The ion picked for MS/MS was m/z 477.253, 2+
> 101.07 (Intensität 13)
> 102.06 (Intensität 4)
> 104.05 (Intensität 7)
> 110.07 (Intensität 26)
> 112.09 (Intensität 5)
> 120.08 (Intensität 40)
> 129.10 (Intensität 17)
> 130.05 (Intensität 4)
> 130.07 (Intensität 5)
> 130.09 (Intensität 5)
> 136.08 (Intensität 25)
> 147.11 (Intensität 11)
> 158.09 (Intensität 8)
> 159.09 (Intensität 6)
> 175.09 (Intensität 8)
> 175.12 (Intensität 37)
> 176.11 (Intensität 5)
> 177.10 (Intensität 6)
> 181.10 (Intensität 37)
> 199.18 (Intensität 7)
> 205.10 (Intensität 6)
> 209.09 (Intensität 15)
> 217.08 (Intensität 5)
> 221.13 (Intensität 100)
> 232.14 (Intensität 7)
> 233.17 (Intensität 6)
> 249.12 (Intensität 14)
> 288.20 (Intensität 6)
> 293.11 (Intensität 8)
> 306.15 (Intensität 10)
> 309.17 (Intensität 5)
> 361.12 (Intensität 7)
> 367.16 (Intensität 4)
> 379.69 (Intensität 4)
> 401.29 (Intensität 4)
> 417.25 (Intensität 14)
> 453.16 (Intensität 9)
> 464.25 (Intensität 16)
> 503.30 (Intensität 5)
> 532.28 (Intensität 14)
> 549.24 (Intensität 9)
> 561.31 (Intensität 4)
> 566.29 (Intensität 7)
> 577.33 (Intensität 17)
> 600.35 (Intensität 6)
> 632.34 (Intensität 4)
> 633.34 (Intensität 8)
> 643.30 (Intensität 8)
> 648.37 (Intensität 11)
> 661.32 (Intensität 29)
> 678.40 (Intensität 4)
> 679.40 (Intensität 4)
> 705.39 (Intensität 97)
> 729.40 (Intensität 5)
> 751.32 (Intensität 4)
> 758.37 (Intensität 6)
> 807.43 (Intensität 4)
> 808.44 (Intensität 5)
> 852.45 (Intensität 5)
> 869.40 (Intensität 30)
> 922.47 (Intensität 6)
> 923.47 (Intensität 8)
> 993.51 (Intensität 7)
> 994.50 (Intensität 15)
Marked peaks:
y1 +R 175.12
y4 +STT 464.25
y5 +L 577.33
y6 +A 648.37
y7 +G 705.39
y8 +F 852.45
b2 +TF 249.12
b3 +G 306.15
y1-NH3 158.09
a2 221.13
internal FG-CO 177.10
internal FG 205.10
immonium R-NH3 112.09
immonium F 120.08
Call: TFGALSTTR (0.90)
PTMs: none; Calculated mass: 952.4978 Da; Share of listed intensity explained: 45%; Bonds covered: 6 of 8; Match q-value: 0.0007; Measured neutral mass: 952.491 Da
Likely also present: VGAAHADEGGYILR (3+), giving y2 288.20, y3 401.29, y6 678.40, y8 922.47, y9 993.51

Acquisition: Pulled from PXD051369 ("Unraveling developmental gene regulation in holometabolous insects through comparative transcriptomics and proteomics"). Sample species: Bombyx mori. The proteins were cleaved with trypsin. MS2 spectra: HCD, acquired on Orbitrap Exploris 480.